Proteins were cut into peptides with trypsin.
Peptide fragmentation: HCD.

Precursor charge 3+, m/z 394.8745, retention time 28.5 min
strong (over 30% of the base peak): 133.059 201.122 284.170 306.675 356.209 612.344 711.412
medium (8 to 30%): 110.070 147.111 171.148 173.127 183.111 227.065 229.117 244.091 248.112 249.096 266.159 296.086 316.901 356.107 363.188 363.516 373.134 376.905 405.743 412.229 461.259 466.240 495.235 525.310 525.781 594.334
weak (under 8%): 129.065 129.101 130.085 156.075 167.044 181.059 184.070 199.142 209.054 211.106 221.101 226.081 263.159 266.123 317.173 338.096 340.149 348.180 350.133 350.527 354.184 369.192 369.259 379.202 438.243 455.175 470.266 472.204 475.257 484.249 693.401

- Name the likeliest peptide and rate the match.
  DQEVVSLQHK
Certainty: 0.99
Could also be: none

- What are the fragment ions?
  110.070 imm H; 129.101 y1-H2O; 130.085 y1-NH3; 147.111 y1; 171.148 internal-VV-CO; 173.127 internal-SL-CO; 183.111 internal-SL-H2O; 199.142 internal-VV; 201.122 internal-SL; 211.106 internal-EV-H2O; 226.081 b2-H2O; 227.065 b2-NH3; 229.117 internal-EV; 244.091 b2; 263.159 y4++; 266.123 internal-QH; 266.159 y2-H2O; 284.170 y2; 306.675 y5++; 356.107 b3-NH3; 356.209 y6++; 373.134 b3; 405.743 y7++; 412.229 y3; 455.175 b4-NH3; 461.259 y8-H2O++; 466.240 internal-SLQH; 470.266 y8++; 472.204 b4; 525.310 y4; 525.781 y9-NH3++; 594.334 y5-H2O; 612.344 y5; 693.401 y6-H2O; 711.412 y6